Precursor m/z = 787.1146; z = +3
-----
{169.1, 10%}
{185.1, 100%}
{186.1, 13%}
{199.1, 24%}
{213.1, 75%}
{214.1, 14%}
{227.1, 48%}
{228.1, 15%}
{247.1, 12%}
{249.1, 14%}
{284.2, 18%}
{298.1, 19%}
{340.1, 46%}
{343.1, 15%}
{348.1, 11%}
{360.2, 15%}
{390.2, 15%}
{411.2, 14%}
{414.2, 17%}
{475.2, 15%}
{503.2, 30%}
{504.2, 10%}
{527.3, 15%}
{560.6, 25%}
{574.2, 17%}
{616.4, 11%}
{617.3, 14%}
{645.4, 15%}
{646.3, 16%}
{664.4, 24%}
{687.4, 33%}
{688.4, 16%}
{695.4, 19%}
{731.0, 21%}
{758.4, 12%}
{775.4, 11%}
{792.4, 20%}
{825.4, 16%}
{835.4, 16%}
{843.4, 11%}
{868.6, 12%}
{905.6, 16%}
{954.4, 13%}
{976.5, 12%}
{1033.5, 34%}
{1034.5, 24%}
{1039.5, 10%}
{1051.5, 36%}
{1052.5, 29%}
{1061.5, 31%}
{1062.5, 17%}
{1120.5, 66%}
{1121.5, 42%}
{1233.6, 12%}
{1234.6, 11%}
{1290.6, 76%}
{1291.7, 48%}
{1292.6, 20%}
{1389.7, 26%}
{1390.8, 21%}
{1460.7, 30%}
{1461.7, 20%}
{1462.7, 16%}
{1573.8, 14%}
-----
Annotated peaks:
y3 +GMK[Label:13C(6)15N(2)]	343.1
y4 +A	414.2
y5 +L	527.3
y6 +H	664.4
y7 +Q	792.4
y8 +I	905.6
y9 +A	976.5
y10 +G	1033.5
y11 +S	1120.5
y11 2+	560.6
y12 +I	1233.6
y13 +G	1290.6
y14 +V	1389.7
y14 2+	695.4
y15 +A	1460.7
y15 2+	731.0
y16 +I	1573.8
b2 +IV	213.1
b3 +A	284.2
b10-H2O	1051.5
a2	185.1
a7	758.4
y12 2+ or y18 3+	617.3
y6-H2O or y13 2+	646.3
y7-NH3 or b16-H2O 2+	775.4
y10 iso1	1034.5
b10-H2O iso1	1052.5
y11 iso1	1121.5
y12 iso1	1234.6
y13 iso1	1291.7
y14 iso1	1390.8
y15 iso1	1461.7
Plausible peptides:
* IVAPELYIAVGISGAIQHLAGMK[Label:13C(6)15N(2)] (confidence 99%)
PTMs: a heavy SILAC label on K23 | Monoisotopic mass: 2358.3225 Da | Precursor error: -0.2 ppm | Explained intensity: 61% | Cleavages seen: 16 of 22 | From protein: Electron transfer flavoprotein subunit alpha, mitochondrial (ETFA, P13804) | Protein positions: 269-291 | Neutral mass: 2358.322 Da | Residues the ladder does not order: I1-V2, P4-Y7, G21-K23

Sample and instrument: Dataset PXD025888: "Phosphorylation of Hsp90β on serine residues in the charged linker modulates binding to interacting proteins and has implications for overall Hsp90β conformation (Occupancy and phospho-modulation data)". Sample origin: Homo sapiens. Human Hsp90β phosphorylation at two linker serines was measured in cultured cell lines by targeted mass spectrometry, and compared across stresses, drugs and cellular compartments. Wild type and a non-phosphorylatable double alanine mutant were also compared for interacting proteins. The mass spectrometer used for acquisition was Orbitrap Fusion. Fragment m/z values are accurate only to about 0.5.